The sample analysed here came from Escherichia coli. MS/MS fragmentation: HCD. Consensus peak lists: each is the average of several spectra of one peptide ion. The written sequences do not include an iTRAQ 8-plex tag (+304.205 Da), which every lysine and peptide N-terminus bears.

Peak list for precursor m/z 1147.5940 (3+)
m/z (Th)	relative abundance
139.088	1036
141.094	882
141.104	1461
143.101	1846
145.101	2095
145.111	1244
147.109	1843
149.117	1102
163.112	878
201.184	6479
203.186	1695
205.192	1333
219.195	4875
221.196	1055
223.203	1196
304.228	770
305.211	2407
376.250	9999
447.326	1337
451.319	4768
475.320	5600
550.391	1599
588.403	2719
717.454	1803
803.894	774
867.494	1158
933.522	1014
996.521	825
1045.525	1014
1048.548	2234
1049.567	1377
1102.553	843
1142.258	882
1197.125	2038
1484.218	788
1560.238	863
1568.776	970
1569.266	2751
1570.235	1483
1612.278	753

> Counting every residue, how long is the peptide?
25 residues long.

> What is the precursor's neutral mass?
3439.760 Da, from (m/z − 1.00728) × 3.

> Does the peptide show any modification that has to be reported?
Yes. Reportable: deamidation on N7.

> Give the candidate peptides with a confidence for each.
#1 AVIESEN[Deamidated]SAERDQLLENLQEGMEVK (99%)

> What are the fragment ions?
376.25 b1+
475.32 b2+
451.32 y1+
588.40 b3+
305.21 intact tag
1048.55 b7+
1197.13 y18++
717.45 b4+
550.39 y2+
1049.57 b7+ isotope
447.33 a2+
867.49 y5+
1045.53 b16++
933.52 b6+
1102.55 b17++
803.89 b12++

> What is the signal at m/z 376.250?
The peak at m/z 376.250 belongs to b1+, i.e. the first residue (A), charge 1+.

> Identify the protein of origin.
Small ribosomal subunit protein bS1 (rpsA, P0AG67), residues 172 to 196.

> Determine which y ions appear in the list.
y1, y2, y5 and y18.